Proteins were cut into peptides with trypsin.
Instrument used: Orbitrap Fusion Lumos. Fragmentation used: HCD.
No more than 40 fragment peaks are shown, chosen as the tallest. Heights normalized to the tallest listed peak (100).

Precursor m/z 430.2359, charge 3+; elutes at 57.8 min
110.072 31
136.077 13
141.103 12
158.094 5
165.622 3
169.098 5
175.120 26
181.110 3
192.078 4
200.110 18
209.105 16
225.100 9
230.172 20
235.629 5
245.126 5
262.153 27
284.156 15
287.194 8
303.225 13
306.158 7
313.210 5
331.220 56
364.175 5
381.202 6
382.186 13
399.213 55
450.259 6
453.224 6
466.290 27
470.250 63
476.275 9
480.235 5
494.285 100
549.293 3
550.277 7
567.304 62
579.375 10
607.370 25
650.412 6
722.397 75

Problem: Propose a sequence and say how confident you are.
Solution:
* [TMT6plex]-TYLDPAHSR - 99%

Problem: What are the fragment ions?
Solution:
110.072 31 imm. H
136.077 13 imm. Y
141.103 12 int. PA-CO
158.094 5 y1-NH3
165.622 3 ?
169.098 5 int. PA
175.120 26 y1
181.110 3 int. AH-CO
192.078 4 ?
200.110 18 y3^2
209.105 16 int. AH
225.100 9 int. HS
230.172 20 cleaved tag
235.629 5 y4^2
245.126 5 y2-NH3
262.153 27 y2
284.156 15 y5^2
287.194 8 ?
303.225 13 a1
306.158 7 int. PAH
313.210 5 ?
331.220 56 b1
364.175 5 ?
381.202 6 y3-H2O
382.186 13 y3-NH3
399.213 55 y3
450.259 6 ?
453.224 6 y4-NH3
466.290 27 a2
470.250 63 y4
476.275 9 b2-H2O
480.235 5 ?
494.285 100 b2
549.293 3 y5-H2O
550.277 7 y5-NH3
567.304 62 y5
579.375 10 a3
607.370 25 b3
650.412 6 ?
722.397 75 b4